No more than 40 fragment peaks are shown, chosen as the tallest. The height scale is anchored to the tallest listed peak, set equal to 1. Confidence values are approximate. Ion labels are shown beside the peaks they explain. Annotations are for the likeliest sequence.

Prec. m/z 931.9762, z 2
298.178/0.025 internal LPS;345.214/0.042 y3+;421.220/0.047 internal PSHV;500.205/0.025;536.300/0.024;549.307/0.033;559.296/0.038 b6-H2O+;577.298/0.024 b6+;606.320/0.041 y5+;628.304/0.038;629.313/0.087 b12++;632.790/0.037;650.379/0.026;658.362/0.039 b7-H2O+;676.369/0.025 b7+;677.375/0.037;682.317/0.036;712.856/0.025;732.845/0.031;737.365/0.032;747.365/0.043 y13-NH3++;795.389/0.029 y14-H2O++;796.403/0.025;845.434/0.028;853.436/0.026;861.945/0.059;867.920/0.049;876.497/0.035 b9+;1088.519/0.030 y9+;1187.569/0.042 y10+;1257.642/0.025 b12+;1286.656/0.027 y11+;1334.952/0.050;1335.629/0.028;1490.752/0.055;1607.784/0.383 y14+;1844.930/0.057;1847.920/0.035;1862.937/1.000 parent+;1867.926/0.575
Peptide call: AALPSHVVTMLDNFPTK with a sodium ion in place of a proton (+21.982 Da); the site is not settled (confidence 40%); else none of these (confidence 60%)

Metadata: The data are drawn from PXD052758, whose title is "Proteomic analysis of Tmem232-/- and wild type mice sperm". The sample was obtained from Mus musculus. Experimental condition: material: sperm from caudal epididymis; time: 8 weeks old; multiplexed genotypes: Tmem232 knockout and wild type. The digesting enzyme was trypsin. Spectra from timsTOF Pro. Multiply charged fragments may be listed at their singly charged m/z, since the data were charge-deconvoluted.